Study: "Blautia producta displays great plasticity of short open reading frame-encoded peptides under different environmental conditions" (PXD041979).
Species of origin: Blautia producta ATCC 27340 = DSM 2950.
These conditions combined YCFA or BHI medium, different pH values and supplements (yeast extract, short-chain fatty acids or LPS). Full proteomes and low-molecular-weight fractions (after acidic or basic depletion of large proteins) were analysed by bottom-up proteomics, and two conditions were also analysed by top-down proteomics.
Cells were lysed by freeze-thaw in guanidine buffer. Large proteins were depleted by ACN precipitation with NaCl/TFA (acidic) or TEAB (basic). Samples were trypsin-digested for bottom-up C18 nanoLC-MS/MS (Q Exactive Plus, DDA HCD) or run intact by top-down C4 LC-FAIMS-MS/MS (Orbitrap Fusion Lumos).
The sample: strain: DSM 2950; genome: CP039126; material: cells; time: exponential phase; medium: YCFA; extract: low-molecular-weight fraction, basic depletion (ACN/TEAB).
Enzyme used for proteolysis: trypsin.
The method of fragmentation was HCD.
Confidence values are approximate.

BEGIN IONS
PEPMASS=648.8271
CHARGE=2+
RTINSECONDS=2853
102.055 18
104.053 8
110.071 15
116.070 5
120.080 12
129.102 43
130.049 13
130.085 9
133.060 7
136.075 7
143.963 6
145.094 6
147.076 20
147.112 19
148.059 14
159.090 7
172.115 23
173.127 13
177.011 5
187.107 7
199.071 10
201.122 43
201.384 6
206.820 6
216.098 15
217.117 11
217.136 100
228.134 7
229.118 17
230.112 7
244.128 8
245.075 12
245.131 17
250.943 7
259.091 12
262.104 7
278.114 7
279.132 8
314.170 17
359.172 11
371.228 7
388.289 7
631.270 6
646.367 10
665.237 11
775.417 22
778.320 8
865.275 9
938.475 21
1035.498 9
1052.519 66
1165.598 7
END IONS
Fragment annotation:
  147.11 y1 +K
  388.29 y3 +LK
  646.37 y5 +EE
  775.42 y6 +E
  938.48 y7 +Y
  1052.52 y8 +N
  1165.60 y9 +I
  245.13 b2 +MI
  359.17 b3 +N
  129.10 y1-H2O
  130.09 y1-NH3
  1035.50 y8-NH3
  217.14 a2
  228.13 int(IN)
  259.09 int(EE)
  278.11 int(NY)
  371.23 int(ELK)
  102.06 imm E
  104.05 imm M
  136.08 imm Y
Leading candidate: MINYEEELKK, almost certain
Precursor error: -2.7 ppm; Intensity explained: 53%; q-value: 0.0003; Protein match: Uncharacterized protein (BLCOC_09320, A0ABZ0U5V3); Protein's organism: Blautia producta